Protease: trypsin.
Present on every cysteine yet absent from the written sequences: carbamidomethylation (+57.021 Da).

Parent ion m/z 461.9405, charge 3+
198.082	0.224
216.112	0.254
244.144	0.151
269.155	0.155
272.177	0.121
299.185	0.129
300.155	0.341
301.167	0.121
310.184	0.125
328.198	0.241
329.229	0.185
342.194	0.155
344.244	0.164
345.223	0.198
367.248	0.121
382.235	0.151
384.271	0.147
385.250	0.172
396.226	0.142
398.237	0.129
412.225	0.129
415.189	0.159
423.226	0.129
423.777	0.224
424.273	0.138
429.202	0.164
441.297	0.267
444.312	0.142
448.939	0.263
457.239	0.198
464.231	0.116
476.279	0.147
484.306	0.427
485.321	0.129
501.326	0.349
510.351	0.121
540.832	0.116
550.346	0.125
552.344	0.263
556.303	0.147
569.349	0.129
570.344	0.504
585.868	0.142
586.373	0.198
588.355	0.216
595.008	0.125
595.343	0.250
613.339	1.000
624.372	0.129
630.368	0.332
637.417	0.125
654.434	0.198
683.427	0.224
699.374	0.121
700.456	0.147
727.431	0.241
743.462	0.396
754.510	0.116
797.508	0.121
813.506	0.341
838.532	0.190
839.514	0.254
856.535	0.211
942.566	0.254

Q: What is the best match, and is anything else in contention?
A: DVAEILLEGLRR
ID confidence: 99%
Close rivals: nothing close

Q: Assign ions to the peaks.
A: 415.19 b4, 444.31 y3, 484.31 y4-17, 485.32 y8^2+, 501.33 y4, 540.83 y9-18^2+, 613.34 y5-17, 630.37 y5, 743.46 y6, 838.53 y7-18, 839.51 y7-17, 856.54 y7